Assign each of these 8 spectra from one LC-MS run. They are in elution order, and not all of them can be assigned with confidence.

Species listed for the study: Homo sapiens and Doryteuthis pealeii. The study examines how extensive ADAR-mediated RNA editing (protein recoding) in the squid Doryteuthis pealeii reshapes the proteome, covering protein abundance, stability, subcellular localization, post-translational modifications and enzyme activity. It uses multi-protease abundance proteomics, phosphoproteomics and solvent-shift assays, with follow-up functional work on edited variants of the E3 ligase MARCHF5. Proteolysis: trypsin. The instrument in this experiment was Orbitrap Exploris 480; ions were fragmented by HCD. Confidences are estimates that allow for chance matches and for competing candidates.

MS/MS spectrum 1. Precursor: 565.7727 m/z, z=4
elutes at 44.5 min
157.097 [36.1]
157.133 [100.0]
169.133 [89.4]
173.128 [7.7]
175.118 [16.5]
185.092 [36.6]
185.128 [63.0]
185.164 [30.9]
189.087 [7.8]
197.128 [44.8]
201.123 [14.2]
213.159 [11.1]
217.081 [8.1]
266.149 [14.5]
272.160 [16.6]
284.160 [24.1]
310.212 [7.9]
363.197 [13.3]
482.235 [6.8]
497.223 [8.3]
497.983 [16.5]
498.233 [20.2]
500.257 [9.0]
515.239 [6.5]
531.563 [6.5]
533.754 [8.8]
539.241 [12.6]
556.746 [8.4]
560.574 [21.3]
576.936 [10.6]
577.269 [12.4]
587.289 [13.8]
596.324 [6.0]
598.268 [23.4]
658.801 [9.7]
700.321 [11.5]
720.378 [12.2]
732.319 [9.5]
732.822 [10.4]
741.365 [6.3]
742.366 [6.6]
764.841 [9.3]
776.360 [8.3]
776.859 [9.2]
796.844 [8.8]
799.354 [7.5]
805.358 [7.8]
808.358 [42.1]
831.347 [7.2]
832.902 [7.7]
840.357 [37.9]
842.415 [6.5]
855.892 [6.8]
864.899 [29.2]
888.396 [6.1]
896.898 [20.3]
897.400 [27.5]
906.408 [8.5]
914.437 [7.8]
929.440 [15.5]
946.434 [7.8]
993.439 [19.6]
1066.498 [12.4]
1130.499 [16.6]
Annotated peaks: y1 +R at 175.118 | y3 +TS at 363.197 | y4 +H at 500.257 | y5 +S at 587.289 | y7 +AM[+15.9949] at 805.358 | y8 +T at 906.408 | y9 +S at 993.439 | y9^2+ at 497.223 | y10 +H at 1130.499 | y12^2+ +SV at 658.801 | y13^2+ +M[+15.9949] at 732.319 | y14^2+ +E at 796.844 | y14^3+ at 531.563 | y15^2+ +S at 840.357 | y15^3+ at 560.574 | y16^2+ +L at 896.898 | y16^3+ at 598.268 | y17^2+ +V at 946.434 | y18^4+ +P at 497.983 | b2 +AL at 185.128 | b3 +S at 272.160 | y7-CH4SO at 741.365 | y8-H2O at 888.396 | y9-CH4SO at 929.440 | y10-CH4SO at 1066.498 | y10-H2O^2+ at 556.746 | y13-CH4SO^2+ at 700.321 | y14-CH4SO^2+ at 764.841 | y15-CH4SO^2+ at 808.358 | y15-H2O^2+ at 831.347 | y16-CH4SO^2+ at 864.899 | y17-CH4SO^2+ at 914.437 | a2 at 157.133 | internal SP-CO at 157.097 | internal PV-CO at 169.133 | internal LS-CO at 173.128 | internal SP at 185.092 | internal VL-CO at 185.164 | internal ST at 189.087 | internal PV at 197.128 | internal LS at 201.123 | internal VL at 213.159 | internal SE at 217.081 | internal SPV-H2O at 266.149 | internal SPV at 284.160 | internal PVL at 310.212 | y18^4+ iso1 at 498.233 | y13^2+ iso1 at 732.822 | y16^2+ iso1 at 897.400
Suggested sequence: ALSPVLSEM[+15.9949]SVHSTAM[+15.9949]SHTSR
Probability: 99%
Monoisotopic mass: 2259.0624 Da
Bond coverage: 16 of 20
Observed mass: 2259.062 Da
Residues the ladder does not order: A1-L2, S10-V11, A15-M16, T19-S20

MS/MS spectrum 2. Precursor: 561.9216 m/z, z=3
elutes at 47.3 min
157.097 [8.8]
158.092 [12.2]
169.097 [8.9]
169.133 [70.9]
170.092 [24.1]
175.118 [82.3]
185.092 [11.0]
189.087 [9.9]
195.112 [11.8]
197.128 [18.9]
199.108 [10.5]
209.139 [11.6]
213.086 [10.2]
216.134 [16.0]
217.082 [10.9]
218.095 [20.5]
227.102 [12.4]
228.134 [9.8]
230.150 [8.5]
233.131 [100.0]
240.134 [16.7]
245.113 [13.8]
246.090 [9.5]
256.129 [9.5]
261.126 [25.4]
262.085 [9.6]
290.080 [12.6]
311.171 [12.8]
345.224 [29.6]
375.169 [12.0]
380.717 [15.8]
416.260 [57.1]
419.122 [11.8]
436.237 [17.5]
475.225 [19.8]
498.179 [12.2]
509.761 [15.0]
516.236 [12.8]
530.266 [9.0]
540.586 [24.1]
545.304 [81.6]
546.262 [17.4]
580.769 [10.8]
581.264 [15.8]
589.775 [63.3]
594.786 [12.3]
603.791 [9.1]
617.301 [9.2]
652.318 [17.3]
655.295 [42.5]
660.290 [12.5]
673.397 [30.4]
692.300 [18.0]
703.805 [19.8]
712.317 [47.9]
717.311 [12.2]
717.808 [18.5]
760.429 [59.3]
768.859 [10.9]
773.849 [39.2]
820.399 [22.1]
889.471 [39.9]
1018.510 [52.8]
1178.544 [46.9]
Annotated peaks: y1 +R at 175.118 | y3 +GI at 345.224 | y4 +A at 416.260 | y5 +E at 545.304 | y6 +K at 673.397 | y7 +S at 760.429 | y7^2+ at 380.717 | y8 +E at 889.471 | y9 +E at 1018.510 | y9^2+ at 509.761 | y10 +C[+57.0215] at 1178.544 | y10^2+ at 589.775 | y11^2+ +M at 655.295 | y12^2+ +N at 712.317 | y13^2+ +L at 768.859 | b2 +M[+15.9949]L at 261.126 | b3 +N at 375.169 | y1-NH3 at 158.092 | y8-H2O^2+ at 436.237 | y10-H2O^2+ at 580.769 | y10-NH3^2+ at 581.264 | y12-NH3^2+ at 703.805 | b2-CH4SO at 197.128 | b3-CH4SO at 311.171 | a2 at 233.131 | precursor-CH4SO^3+ at 540.586 | internal ES-CO at 189.087 | internal SK at 216.134 | internal ES at 217.082 | internal NM-CO at 218.095 | internal LN at 228.134 | internal NM at 246.090 | internal C[+57.0215]E-CO at 262.085 | internal C[+57.0215]E at 290.080 | internal C[+57.0215]EE at 419.122
Suggested sequence: M[+15.9949]LNMC[+57.0215]EESKEAGIR
Probability: 99%
Monoisotopic mass: 1682.7426 Da
Bond coverage: 12 of 13
Observed mass: 1682.743 Da
Residues the ladder does not order: G12-I13

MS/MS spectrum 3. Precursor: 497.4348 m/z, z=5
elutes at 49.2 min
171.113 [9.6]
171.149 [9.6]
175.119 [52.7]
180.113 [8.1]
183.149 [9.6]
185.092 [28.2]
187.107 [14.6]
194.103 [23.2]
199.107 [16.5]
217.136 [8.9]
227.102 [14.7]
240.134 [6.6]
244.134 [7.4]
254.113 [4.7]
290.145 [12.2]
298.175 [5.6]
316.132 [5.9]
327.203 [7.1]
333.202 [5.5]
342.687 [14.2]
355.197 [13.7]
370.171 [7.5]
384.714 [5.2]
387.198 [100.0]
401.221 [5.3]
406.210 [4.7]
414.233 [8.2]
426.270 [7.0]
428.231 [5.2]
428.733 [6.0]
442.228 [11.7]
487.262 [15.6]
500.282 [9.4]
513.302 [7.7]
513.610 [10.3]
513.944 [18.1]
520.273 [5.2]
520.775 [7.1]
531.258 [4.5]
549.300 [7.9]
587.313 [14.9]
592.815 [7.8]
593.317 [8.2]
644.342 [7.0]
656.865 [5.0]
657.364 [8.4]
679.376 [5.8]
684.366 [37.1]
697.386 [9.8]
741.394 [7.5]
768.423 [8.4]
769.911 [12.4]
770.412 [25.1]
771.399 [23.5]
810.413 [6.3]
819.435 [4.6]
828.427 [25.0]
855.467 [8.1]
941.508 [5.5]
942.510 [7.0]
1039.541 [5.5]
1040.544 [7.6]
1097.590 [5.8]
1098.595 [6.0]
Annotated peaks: no ion series assigned
Suggested sequence: no peptide assigned
Observed mass: 2482.138 Da

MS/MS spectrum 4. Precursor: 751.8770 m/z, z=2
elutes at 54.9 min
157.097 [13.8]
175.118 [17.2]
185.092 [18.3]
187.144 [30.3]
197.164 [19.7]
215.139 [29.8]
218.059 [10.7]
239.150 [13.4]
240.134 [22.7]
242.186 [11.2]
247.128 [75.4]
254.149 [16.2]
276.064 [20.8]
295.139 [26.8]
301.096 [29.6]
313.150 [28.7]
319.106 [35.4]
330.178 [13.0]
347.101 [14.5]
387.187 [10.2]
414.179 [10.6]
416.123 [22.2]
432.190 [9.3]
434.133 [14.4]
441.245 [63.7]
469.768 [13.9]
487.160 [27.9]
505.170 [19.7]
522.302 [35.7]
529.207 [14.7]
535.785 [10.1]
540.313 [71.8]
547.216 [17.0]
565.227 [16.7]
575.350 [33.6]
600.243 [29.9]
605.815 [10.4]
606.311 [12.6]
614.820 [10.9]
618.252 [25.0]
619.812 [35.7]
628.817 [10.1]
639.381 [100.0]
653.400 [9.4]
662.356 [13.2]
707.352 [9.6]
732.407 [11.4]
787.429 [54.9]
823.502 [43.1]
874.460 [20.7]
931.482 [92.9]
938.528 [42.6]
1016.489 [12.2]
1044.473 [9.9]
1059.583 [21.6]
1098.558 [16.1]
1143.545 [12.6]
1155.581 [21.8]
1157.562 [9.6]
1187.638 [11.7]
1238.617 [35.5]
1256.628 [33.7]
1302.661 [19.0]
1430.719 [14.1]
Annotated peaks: no ion series assigned
Suggested sequence: none found
Observed mass: 1501.739 Da

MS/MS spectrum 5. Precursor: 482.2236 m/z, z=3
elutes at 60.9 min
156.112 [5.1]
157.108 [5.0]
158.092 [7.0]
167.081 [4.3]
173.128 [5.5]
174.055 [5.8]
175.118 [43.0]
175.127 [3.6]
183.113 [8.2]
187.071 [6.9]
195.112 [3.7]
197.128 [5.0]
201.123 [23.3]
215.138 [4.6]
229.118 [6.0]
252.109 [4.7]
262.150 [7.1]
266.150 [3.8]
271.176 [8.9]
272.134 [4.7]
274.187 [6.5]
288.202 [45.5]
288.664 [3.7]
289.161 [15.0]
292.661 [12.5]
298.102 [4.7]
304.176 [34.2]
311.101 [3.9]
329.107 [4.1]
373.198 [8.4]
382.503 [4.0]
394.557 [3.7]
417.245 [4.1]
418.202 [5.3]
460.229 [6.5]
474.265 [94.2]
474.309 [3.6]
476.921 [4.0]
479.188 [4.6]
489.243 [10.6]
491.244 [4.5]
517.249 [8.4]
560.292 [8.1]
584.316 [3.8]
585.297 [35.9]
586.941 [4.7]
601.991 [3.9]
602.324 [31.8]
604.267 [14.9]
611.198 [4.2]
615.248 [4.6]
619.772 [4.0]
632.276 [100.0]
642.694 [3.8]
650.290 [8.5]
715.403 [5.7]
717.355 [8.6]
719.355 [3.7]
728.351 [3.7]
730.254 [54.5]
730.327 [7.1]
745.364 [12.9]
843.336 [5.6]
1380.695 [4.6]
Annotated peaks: y1 +R at 175.118 | y2 +L at 288.202 | y3 +E at 417.245 | y4 +G at 474.265 | y5 +Q at 602.324 | y6 +L at 715.403 | b2 +RF at 304.176 | b6 at 730.254 | b7 +L at 843.336 | y1-H2O at 157.108 | y1-NH3 at 158.092 | y2-NH3 at 271.176 | y5-H2O at 584.316 | y5-NH3 at 585.297 | y5-H2O^2+ at 292.661 | b3-H3PO4 at 373.198 | b4-H3PO4 at 460.229 | b5-H3PO4 at 517.249 | b6-H3PO4 at 632.276 | b7-H3PO4 at 745.364 | internal GE at 187.071 | internal DL-CO at 201.123 | internal DL at 229.118
Suggested sequence: RFS[+79.9663]SGDLQGELR
Probability: 70%
Close rivals: RFSS[+79.9663]GDLQGELR, probability 30%
Observed mass: 1443.649 Da

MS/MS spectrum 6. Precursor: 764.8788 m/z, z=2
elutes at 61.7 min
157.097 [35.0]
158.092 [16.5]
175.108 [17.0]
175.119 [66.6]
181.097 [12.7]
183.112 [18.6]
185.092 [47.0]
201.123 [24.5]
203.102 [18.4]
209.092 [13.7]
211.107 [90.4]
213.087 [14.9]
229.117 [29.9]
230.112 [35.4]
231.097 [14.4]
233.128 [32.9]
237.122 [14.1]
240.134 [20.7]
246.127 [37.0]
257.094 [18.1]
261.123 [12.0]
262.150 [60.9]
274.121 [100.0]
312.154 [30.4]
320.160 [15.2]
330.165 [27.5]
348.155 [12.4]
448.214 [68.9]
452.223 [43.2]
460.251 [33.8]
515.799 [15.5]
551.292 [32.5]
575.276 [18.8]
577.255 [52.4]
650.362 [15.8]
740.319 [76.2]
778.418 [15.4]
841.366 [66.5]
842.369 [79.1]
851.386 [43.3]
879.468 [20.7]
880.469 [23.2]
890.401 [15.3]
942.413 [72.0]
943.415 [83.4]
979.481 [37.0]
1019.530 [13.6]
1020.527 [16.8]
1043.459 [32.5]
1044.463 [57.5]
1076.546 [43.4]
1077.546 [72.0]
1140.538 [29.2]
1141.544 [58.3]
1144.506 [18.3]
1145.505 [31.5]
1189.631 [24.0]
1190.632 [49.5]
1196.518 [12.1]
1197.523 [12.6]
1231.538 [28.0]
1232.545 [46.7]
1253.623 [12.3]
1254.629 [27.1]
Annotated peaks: no ion series assigned
Suggested sequence: unknown
Observed mass: 1527.743 Da

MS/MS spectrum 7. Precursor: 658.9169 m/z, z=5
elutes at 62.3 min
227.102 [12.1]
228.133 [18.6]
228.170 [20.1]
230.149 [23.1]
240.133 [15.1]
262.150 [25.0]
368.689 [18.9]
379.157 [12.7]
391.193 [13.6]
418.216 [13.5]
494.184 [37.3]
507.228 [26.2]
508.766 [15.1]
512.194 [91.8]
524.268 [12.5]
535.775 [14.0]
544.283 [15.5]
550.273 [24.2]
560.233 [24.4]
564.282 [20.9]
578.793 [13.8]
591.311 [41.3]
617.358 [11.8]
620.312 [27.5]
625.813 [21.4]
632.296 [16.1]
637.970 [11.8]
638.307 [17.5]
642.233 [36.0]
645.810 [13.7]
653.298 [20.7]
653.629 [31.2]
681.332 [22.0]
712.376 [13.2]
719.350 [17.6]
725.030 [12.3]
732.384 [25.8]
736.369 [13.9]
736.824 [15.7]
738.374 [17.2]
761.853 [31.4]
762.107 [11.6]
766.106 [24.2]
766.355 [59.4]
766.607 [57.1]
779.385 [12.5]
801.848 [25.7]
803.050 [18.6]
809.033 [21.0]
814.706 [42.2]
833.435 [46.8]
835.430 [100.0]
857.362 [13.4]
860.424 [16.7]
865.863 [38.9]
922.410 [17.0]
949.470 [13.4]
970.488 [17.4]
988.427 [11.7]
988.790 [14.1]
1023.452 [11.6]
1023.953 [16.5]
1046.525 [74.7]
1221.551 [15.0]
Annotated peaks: y5 at 617.358 | y6 +D at 732.384 | y7 +T at 833.435 | y8 +H at 970.488 | y9^2+ +E at 550.273 | y12^2+ +EED at 736.824 | y14^2+ +EE at 865.863 | y15^2+ +L at 922.410 | y17^2+ +AM at 1023.452 | y21^2+ at 1221.551 | y21^3+ at 814.706 | y27^3+ at 988.790 | b2 +KT at 230.149 | b8 at 736.369 | b8^2+ at 368.689 | y14-NH3^2+ at 857.362 | b8-NH3 at 719.350 | internal PGSGAH at 507.228 | y17^2+ iso1 at 1023.953
Suggested sequence: KTPGSGAHLPNGKAMLEEEEDEHTDETLVR
Probability: 90%
Monoisotopic mass: 3289.5521 Da
Bond coverage: 13 of 29
Observed mass: 3289.548 Da
Residues the ladder does not order: K1-T2, G4-H8, P10-K13, A14-M15, E19-D21, E26-R30

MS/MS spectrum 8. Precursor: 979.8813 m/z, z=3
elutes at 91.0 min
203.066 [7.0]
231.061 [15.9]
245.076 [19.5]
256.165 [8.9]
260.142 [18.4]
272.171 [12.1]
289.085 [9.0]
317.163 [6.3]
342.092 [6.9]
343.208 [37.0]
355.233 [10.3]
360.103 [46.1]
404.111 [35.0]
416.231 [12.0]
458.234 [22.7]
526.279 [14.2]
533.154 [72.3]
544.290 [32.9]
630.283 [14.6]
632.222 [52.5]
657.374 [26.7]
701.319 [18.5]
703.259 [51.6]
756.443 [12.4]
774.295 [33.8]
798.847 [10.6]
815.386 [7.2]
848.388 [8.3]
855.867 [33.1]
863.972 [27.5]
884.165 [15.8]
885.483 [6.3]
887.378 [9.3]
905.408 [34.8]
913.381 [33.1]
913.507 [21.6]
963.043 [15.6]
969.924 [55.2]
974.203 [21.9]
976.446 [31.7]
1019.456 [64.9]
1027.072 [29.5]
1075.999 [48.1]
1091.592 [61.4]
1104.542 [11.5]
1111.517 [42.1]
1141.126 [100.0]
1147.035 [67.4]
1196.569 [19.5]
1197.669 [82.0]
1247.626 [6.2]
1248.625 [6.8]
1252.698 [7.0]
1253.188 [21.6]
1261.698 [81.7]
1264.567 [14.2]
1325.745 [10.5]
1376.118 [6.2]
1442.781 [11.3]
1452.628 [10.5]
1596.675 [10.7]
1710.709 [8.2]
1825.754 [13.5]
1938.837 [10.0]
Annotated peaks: y13 at 1442.781 | y16^2+ +GAR at 863.972 | y17^2+ +V at 913.507 | y18^2+ +V at 963.043 | y19^2+ +Q at 1027.072 | y20^2+ +E at 1091.592 | y21^2+ +V at 1141.126 | y22^2+ +I at 1197.669 | y23^2+ +Q at 1261.698 | y24^2+ +K at 1325.745 | y24^3+ at 884.165 | b4 at 416.231 | b5 +Q at 544.290 | b6 +I at 657.374 | b7 +V at 756.443 | b8 +E at 885.483 | y23-H2O^2+ at 1252.698 | y23-NH3^2+ at 1253.188 | b5-H2O at 526.279 | a3 at 260.142 | precursor-NH3^3+ at 974.203 | internal VVG at 256.165 | internal GMK at 317.163
Suggested sequence: VGMKQIVEQVVGARPNEAEVLSTILTR
Probability: 90%
Monoisotopic mass: 2936.6117 Da
Bond coverage: 10 of 26
Observed mass: 2936.622 Da
Residues the ladder does not order: V1-M3, G12-R14, P15-R27